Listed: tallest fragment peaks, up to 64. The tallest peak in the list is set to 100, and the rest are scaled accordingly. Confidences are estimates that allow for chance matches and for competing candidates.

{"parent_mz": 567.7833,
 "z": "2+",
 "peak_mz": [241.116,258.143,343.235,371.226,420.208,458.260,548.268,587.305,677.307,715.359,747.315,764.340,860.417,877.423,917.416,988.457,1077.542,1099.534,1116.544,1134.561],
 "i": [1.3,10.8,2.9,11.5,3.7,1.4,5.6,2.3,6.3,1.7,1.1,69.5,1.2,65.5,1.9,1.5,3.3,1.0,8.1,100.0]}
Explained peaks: [(420.21, "y4"), (548.27, "y5"), (677.31, "y6"), (764.34, "y7"), (877.42, "y8"), (1077.54, "y9"), (258.14, "b2"), (371.23, "b3"), (458.26, "b4"), (587.31, "b5"), (715.36, "b6"), (917.42, "b8"), (988.46, "b9"), (747.32, "y7-NH3"), (241.12, "b2-NH3"), (343.24, "a3"), (1134.56, "prec")]
Best match: GK(lac)ISEQSDAK
Confidence: 90%
Modified residues: lactylation on K2
Formula: C46H79N13O20
Calculated monoisotopic mass: 1133.5564 Da
Matched intensity: 97%
Bond coverage: 8 of 9
Organism: Mus musculus
Stretches of unproven order: S7-D8

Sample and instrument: Origin (species): Mus musculus. The study asks whether protein lactylation drives the transition from acute kidney injury to chronic kidney disease in mice. Severe and moderate ischemic AKI models (35 or 25 min bilateral renal ischemia) were compared, and the lactylome of kidney tissue was profiled over time after injury. The proteins had been digested by trypsin. Spectra from timsTOF Pro. Fragment m/z values are singly charged equivalents where a charge could be assigned, and as recorded otherwise.